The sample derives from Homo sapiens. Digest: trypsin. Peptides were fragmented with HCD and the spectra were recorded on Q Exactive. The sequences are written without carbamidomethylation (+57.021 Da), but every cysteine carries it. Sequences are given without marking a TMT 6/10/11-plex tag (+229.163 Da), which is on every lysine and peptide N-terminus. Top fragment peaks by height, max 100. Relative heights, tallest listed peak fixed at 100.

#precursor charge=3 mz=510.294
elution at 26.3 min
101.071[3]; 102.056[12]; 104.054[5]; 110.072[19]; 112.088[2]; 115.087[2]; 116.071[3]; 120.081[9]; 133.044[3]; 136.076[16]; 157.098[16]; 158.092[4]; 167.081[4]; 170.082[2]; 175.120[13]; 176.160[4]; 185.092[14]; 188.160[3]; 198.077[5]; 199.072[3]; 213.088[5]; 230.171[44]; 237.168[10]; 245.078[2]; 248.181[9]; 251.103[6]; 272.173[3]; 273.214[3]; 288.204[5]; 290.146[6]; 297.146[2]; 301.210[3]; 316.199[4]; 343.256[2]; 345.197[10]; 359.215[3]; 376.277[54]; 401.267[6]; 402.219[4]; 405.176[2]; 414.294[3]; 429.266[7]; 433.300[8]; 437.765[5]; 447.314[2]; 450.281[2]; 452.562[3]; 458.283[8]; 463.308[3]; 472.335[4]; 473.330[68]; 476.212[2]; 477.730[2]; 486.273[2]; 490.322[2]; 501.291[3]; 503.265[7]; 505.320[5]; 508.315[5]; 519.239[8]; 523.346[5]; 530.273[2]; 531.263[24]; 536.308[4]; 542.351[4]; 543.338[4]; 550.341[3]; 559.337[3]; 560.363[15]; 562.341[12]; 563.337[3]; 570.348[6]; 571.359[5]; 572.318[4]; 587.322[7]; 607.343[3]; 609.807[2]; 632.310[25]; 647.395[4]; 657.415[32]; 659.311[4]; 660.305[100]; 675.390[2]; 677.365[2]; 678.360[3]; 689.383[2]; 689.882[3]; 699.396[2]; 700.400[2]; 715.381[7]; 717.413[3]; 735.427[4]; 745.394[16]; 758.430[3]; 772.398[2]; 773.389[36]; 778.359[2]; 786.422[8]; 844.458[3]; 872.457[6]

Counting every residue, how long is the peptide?
It contains 10 residues.

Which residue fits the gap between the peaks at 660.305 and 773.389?
For a gap of 113.084, the match is leucine or isoleucine (L/I), with residue mass 113.084.

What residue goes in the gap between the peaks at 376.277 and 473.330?
The spacing of 97.053 matches proline (P), whose residue mass is 97.053.

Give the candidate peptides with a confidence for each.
{"DGEEIVPSPK": "99%"}

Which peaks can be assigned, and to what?
102.056 imm E | 157.098 int PS-28 | 167.081 int PS-18 | 185.092 int PS | 230.171 whole tag | 237.168 y2^2+ | 272.173 y3-17^2+ | 345.197 b1 | 376.277 y1 | 402.219 b2 | 473.330 y2 | 503.265 a3 | 531.263 b3 | 542.351 y3-18 | 543.338 y3-17 | 560.363 y3 | 632.310 a4 | 657.415 y4 | 660.305 b4 | 745.394 a5 | 773.389 b5 | 844.458 a6 | 872.457 b6

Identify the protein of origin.
Titin (TTN, Q8WZ42), residues 12624 to 12633.

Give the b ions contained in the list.
b1, b2, b3, b4, b5 and b6.